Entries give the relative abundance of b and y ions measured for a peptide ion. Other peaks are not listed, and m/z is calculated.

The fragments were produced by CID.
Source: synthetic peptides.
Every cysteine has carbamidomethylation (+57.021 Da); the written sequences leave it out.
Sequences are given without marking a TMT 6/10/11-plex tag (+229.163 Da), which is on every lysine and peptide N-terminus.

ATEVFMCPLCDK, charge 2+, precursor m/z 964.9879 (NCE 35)
Ion at 301.207, int. 6 "b1"
Ion at 376.276, int. 51 "y1"
Ion at 402.255, int. 9 "b2"
Ion at 491.303, int. 9 "y2"
Ion at 531.298, int. 57 "b3"
Ion at 630.366, int. 54 "b4"
Ion at 651.333, int. 19 "y3"
Ion at 764.417, int. 6 "y4"
Ion at 777.434, int. 63 "b5"
Ion at 861.470, int. 100 "y5"
Ion at 908.475, int. 48 "b6"
Ion at 1021.501, int. 57 "y6"
Ion at 1068.506, int. 47 "b7"
Ion at 1152.541, int. 48 "y7"
Ion at 1165.558, int. 1 "b8"
Ion at 1278.642, int. 10 "b9"
Ion at 1299.610, int. 69 "y8"
Ion at 1398.678, int. 25 "y9"
Ion at 1438.673, int. 6 "b10"
Ion at 1527.721, int. 7 "y10"
Ion at 1553.700, int. 39 "b11"
Ion at 1628.768, int. 11 "y11"

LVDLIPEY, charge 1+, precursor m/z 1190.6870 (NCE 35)
Ion at 343.254, int. 3 "b1"
Ion at 442.323, int. 7 "b2"
Ion at 557.350, int. 99 "b3"
Ion at 670.434, int. 100 "b4"
Ion at 783.518, int. 84 "b5"
Ion at 880.570, int. 3 "b6"
Ion at 1009.613, int. 19 "b7"

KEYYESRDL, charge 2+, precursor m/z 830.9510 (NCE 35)
Ion at 473.219, int. 1 "y7 2+"
Ion at 490.262, int. 51 "y4"
Ion at 521.802, int. 5 "b4 2+"
Ion at 586.324, int. 15 "b5 2+"
Ion at 587.428, int. 17 "b1"
Ion at 619.305, int. 3 "y5"
Ion at 629.840, int. 7 "b6 2+"
Ion at 707.890, int. 28 "b7 2+"
Ion at 716.471, int. 85 "b2"
Ion at 765.404, int. 100 "b8 2+"
Ion at 782.368, int. 5 "y6"
Ion at 879.534, int. 8 "b3"
Ion at 945.431, int. 22 "y7"
Ion at 1042.597, int. 11 "b4"
Ion at 1074.474, int. 10 "y8"
Ion at 1171.640, int. 72 "b5"
Ion at 1258.672, int. 3 "b6"